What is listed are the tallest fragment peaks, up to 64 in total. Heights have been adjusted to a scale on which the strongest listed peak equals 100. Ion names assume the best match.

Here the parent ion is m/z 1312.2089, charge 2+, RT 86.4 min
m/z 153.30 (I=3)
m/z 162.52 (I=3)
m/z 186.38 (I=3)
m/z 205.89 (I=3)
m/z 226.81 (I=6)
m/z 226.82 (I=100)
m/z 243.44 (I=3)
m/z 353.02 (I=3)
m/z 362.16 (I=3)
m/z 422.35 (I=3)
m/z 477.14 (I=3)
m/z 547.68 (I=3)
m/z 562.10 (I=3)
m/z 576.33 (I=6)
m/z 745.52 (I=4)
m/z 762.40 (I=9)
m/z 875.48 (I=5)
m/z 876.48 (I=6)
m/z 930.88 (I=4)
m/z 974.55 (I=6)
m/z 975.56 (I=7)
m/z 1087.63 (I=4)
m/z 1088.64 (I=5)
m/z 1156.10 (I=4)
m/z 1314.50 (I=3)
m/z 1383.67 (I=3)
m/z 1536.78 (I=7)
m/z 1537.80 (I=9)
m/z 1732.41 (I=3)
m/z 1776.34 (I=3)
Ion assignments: b3 (576.33), b5 (762.40), b6 (875.48), b7 (974.55), b7 13C (975.56), b8 (1087.63), y12 (1536.78), y12 13C (1537.80)
Top candidate: (tmtpro)-GVDADIVLPGPFSADDIGEK(tmtpro) (strong)
PTMs: a TMTpro tag on the N-terminus and a TMTpro tag on K20 | Calculated monoisotopic mass: 2622.4038 Da | Share of listed intensity explained: 23% | Cleavages seen: 5 of 19 | Source protein: Tail-specific protease (prc, Q6MP94) | Location: 518-537 | Organism: Bdellovibrio bacteriovorus | Measured neutral mass: 2622.403 Da | Order taken from the database: G1-D3, A4-D5, P9-K20

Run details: Sample source (organism): Bdellovibrio bacteriovorus HD100. Sample details: strain: HD100 and K-12 MG1655; material: cell pellet; genotype: wild type; medium: Ca/HEPES buffer. Enzyme: trypsin. Instrument | Orbitrap Fusion Lumos.